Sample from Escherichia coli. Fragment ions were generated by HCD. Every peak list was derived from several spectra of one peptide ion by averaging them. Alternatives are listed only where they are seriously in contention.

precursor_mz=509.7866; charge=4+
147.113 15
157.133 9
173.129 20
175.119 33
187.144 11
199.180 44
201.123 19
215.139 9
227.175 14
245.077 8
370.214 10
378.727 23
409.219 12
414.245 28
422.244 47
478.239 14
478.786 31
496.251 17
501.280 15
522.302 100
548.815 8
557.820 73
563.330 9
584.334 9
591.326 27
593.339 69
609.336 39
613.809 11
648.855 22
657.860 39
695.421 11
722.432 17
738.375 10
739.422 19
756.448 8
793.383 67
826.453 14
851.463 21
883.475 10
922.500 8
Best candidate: LSHASLLEAASLSPSQLRR (high)
Modifications: none; Share of listed intensity explained: 76%; Protein match: 8-amino-7-oxononanoate synthase (bioF, P12998); Organism: Escherichia coli; Residues the ladder does not order: L1-S2, H3-A4, P14-R18
Assigned peaks: a2 = 173.129, y1 = 175.119, internal LL-CO = 199.180, b2 = 201.123, internal LL = 227.175, y6-NH3(2+) = 370.214, y6(2+) = 378.727, b4 = 409.219, y7(2+) = 422.244, b5-H2O = 478.239, y8(2+) = 478.786, b5 = 496.251, y9(2+) = 522.302, y10-H2O(2+) = 548.815, y10(2+) = 557.820, y11-H2O(2+) = 584.334, b6-H2O = 591.326, y11(2+) = 593.339, b6 = 609.336, y12-H2O(2+) = 648.855, y12(2+) = 657.860, y6-NH3 = 739.422, y6 = 756.448, y7-NH3 = 826.453, b8 = 851.463, b9 = 922.500